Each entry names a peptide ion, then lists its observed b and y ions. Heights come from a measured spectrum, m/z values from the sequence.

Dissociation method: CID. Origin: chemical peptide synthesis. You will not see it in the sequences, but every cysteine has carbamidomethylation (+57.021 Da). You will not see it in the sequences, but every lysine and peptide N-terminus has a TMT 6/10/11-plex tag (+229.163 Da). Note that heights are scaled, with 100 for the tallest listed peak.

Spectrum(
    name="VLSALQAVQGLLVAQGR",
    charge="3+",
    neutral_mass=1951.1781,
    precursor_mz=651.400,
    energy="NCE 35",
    mz=[431.236,712.423,530.305,360.199,643.389,813.494,620.362,600.392,941.553,232.140,756.473,912.572,471.280,1011.640,520.814,556.333,529.355,713.476,841.534,812.481,1040.621,442.323,676.904,407.251,755.939,1139.699,1309.804],
    intensity=[100,98,69,66,59,41,31,25,22,20,14,14,12,12,10,10,8,7,7,5,5,3,3,2,2,2,2],
    ann=["y4","y14++","y5","y3","y6","y8","y12++","b4","y9","y2","y7","b7","y9++","b8","y10++","y11++","b3","b5","b6","y16++","y10","b2","y13++","y8++","y15++","b9","b11"]
)

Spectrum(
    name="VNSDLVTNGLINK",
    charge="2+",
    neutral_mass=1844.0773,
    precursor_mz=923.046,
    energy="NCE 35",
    mz=[645.341,1200.751,988.599,857.493,758.425,376.276,773.508,490.319,887.551,1087.667,444.279,603.403,1072.584,1242.689,1516.853,1355.773,758.930,1129.605,958.541,1469.816,329.239,530.314,544.337,443.282,716.487,1315.778,1402.810,600.879],
    intensity=[100,70,67,58,52,35,32,30,27,25,22,22,22,22,22,20,18,18,15,15,12,10,10,8,8,8,8,2],
    ann=["b4","y9","y7","b6","b5","y1","y5","y2","y6","y8","y6++","y3","b8","b10","y12","b11","y12++","b9","b7","b12","b1","b3","y8++","b2","y4","y10","y11","y9++"]
)

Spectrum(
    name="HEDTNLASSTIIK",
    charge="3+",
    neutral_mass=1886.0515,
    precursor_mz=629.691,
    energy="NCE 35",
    mz=[489.360,699.857,756.399,549.275,376.276,470.240,602.444,505.759,643.315,703.492,413.698,790.524,877.556,592.791,611.299,939.473,1010.510,248.639,531.342,826.389,1097.542,474.800,496.272,588.363,948.593],
    intensity=[100,52,29,26,24,24,24,19,11,11,9,9,7,6,4,3,3,2,2,2,2,1,1,1,1],
    ann=["y2","b11++","b12++","b8++","y1","b6++","y3","b7++","b10++","y4","b5++","y5","y6","b9++","b3","b6","b7","b2++","y8++","b5","b8","y7++","b2","y9++","y7"]
)

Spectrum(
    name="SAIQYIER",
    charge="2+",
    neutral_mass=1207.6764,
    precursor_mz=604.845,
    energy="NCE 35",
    mz=[792.445,1034.572,629.382,905.529,501.323,892.489,821.452,388.239,708.367,317.202,175.119,580.309,304.162,417.246,354.687],
    intensity=[100,92,91,58,40,37,29,27,27,18,17,13,5,4,1],
    ann=["b5","b7","b4","b6","b3","y7","y6","b2","y5","b1","y1","y4","y2","y3","y5++"]
)

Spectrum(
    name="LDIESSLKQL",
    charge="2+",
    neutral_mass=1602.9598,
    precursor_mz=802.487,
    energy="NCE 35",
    mz=[736.940,458.281,672.911,1146.693,904.567,343.254,700.408,1033.609,1261.720,617.418,571.365,787.440,730.502,817.534,874.472,987.556],
    intensity=[100,65,62,38,27,24,24,19,19,14,11,11,8,8,5,5],
    ann=["b9++","b2","b8++","y8","y6","b1","b4","y7","y9","y3","b3","b5","y4","y5","b6","b7"]
)

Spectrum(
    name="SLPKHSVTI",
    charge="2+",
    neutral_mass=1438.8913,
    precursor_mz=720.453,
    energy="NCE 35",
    mz=[604.382,554.848,654.906,1010.620,511.332,430.286,317.202,884.597,1123.704,442.802,556.309,562.355,505.813,913.567,1021.656,527.339],
    intensity=[100,98,78,63,45,33,21,12,10,9,9,6,3,3,3,2],
    ann=["b7++","b6++","b8++","y7","b5++","b2","b1","b4","y8","b4++","y5","y8++","y7++","y6","b5","b3"]
)

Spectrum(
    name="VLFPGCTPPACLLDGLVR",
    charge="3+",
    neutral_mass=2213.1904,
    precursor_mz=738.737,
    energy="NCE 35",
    mz=[605.834,1004.544,589.391,1210.661,656.358,813.411,444.293,559.320,672.404,903.496,1113.609,743.465,945.519,442.323,686.444,785.488,274.187,473.263,886.945,557.308],
    intensity=[100,34,16,11,10,10,5,5,5,5,5,4,4,3,3,3,2,2,2,1],
    ann=["y11++","b7","b3","y11","y12++","y15++","y4","y5","y6","b6","y10","b5","y8","b2","b4","y7","y2","y8++","y16++","y10++"]
)

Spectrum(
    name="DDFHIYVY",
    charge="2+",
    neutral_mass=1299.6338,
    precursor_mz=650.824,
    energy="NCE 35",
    mz=[560.287,510.753,429.221,372.679,857.435,744.351,460.224,607.292,841.424,1020.499,444.213,281.150],
    intensity=[100,98,47,26,18,12,9,4,3,3,2,1],
    ann=["b7++","b6++","b5++","b4++","b5","b4","b2","b3","y6","b6","y3","y2"]
)

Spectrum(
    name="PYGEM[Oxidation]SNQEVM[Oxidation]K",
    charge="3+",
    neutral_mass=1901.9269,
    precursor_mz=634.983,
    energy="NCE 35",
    mz=[614.299,523.311,622.380,751.422,376.276,676.350,490.286,879.481,823.386,440.244,547.308,993.524,1024.461,311.693,497.265,540.781,678.820,707.331,910.418,1080.556,262.159,788.863],
    intensity=[100,37,26,25,16,15,11,8,5,3,3,3,3,2,2,2,2,2,2,2,1,1],
    ann=["y8++","y2","y3","y4","y1","b4","b2","y5","b5","y5++","b3","y6","b7","y3++","y6++","y7++","y9++","y10++","b6","y7","y2++","y11++"]
)